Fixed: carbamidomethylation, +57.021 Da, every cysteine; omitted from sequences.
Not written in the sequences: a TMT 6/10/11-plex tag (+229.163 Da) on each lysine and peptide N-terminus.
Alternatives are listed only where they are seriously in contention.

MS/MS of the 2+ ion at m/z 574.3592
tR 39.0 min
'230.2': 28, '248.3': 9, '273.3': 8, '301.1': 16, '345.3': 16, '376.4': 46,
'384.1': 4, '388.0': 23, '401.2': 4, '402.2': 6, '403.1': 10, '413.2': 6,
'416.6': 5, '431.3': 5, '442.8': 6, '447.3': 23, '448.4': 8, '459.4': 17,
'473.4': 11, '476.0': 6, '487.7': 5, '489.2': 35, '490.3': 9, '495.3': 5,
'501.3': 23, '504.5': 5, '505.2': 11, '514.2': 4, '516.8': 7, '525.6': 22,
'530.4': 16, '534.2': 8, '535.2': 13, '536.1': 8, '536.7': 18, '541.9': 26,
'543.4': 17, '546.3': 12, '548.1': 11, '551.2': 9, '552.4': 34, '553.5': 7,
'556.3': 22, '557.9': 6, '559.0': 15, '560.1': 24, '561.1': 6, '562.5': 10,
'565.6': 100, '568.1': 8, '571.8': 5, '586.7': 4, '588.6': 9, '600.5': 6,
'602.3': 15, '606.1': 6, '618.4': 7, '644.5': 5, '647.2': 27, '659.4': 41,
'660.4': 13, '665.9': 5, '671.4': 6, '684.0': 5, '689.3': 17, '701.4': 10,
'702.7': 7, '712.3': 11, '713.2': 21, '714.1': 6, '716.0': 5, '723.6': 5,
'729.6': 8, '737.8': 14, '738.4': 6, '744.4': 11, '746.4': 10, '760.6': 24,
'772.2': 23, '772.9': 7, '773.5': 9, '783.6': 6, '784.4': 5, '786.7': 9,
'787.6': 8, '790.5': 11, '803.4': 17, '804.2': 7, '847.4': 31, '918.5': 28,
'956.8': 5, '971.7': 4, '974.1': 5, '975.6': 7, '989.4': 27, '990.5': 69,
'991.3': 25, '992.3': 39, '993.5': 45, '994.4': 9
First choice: ASAAELK, near certain, 98%
Modifications: only the fixed ones; Elemental formula: C45[13C]8H92N10[15N]2O15; Monoisotopic mass: 1146.7014 Da; Explained intensity: 26%; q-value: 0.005; Observed mass: 1146.704 Da
Annotation:
565.6	precursor-H2O++
376.4	y1+
659.4	b5+
489.2	y2+
847.4	y6+
772.2	b6+
388.0	b2+
689.3	y4+
301.1	b1+
345.3	y4++
660.4	b5+ 13C
490.3	y2+ 13C
618.4	y3+
671.4	y4-H2O+

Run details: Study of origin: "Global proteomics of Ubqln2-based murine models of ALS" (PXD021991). Species listed for the study: Homo sapiens and Mus musculus. Experimental condition: material: hippocampus; tmt channels: Ubqln2 knockout and wild type littermates mixed; method: TMT10-plex SPS-MS3, Orbitrap Fusion; fraction: 4. Enzyme used for proteolysis: trypsin. Fragmentation by CID. Fragments were measured at unit resolution, so match them within 0.5 m/z.